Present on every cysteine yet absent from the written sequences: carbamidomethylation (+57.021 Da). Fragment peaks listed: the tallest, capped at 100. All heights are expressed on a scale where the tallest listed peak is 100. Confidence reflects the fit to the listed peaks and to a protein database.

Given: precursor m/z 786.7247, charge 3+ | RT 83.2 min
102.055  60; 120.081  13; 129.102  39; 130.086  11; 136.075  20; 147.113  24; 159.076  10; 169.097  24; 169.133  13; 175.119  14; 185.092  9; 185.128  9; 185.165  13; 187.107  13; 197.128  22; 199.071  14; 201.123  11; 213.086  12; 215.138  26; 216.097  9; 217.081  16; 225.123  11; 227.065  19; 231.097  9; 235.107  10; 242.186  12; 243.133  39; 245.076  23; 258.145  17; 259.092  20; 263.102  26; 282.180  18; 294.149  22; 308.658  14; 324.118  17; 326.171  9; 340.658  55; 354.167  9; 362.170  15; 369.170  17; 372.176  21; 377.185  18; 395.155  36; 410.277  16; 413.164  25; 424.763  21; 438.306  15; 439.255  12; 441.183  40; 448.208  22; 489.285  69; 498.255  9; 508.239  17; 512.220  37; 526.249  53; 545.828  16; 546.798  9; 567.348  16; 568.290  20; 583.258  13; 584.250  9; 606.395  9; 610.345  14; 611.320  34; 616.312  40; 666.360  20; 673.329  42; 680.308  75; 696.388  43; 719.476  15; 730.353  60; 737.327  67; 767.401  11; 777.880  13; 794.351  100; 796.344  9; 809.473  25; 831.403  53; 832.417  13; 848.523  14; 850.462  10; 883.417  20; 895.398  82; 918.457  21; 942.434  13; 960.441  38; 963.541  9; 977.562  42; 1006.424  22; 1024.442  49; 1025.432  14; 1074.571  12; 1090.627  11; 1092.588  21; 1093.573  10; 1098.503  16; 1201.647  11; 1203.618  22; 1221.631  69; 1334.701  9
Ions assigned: y8+ = 794.351, y9+ = 895.398, y6+ = 680.308, b11+ = 1221.631, y7+ = 737.327, y8-CH4SO+ = 730.353, a1+ = 102.055, y6++ = 340.658, b5+ = 526.249, y9-CH4SO+ = 831.403, y10+ = 1024.442, y7-CH4SO+ = 673.329, y6-CH4SO+ = 616.312, y3+ = 441.183, y1-H2O+ = 129.102, LE internal = 243.133, y10-CH4SO+ = 960.441, y4+ = 512.220, b4-H2O+ = 395.155, b11++ = 611.320, LE-CO internal = 215.138, b4+ = 413.164, PA internal = 169.097, y1+ = 147.113, b2+ = 245.076, y9++ = 448.208, b11-H2O+ = 1203.618, y10-H2O+ = 1006.424, y2+ = 294.149, PV internal = 197.128, LEE internal = 372.176, b10+ = 1092.588, EE internal = 259.092, b2-H2O+ = 227.065, y3-CH4SO+ = 377.185, PAL internal = 282.180, y7++ = 369.170, b5-H2O+ = 508.239, b3-H2O+ = 324.118, PALK internal = 410.277, a2+ = 217.081, LKPV internal = 438.306, y6-CH4SO++ = 308.658, PV-CO internal = 169.133, y5+ = 583.258, LK internal = 242.186, DP internal = 213.086, PVLE internal = 439.255, b10-H2O+ = 1074.571, y1-NH3+ = 130.086, LE-H2O internal = 225.123, b8+ = 850.462, TG internal = 159.076, ET internal = 231.097, AL internal = 185.128, b12+ = 1334.701, DP-CO internal = 185.092, LEE-H2O internal = 354.167, TGG internal = 216.097, PALKPV internal = 606.395, b9+ = 963.541, a5+ = 498.255, b10++ = 546.798
Hits:
1. EDPALKPVLEEIETGGPAAM[Oxidation]M[Oxidation]K: very high
Theoretical neutral mass: 2357.1495 Da; Precursor error: +1.2 ppm; Matched intensity: 72%; Bonds covered: 17 of 21; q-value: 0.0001; Protein match: Uncharacterized protein (AXG93_2767s1050, A0A176VXI4); Measured neutral mass: 2357.152 Da; Residues the ladder does not order: E1-D2, P3-A4, K6-V8

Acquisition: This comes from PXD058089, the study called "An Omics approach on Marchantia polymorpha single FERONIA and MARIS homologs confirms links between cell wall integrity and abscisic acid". Biological source: Marchantia polymorpha. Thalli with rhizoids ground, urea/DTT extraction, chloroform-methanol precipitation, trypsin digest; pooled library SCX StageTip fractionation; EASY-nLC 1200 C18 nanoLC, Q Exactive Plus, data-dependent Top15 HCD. Experimental condition: run type: fraction series; material: thallus with rhizoids; pooled conditions: Tak-1, Tak-2, Mpfer-1, Mpmri-1; extract: strong cation exchange fractionation; fraction: SCX fraction 5. The proteins underwent trypsin digestion. Instrument: Q Exactive Plus (fragmentation by HCD).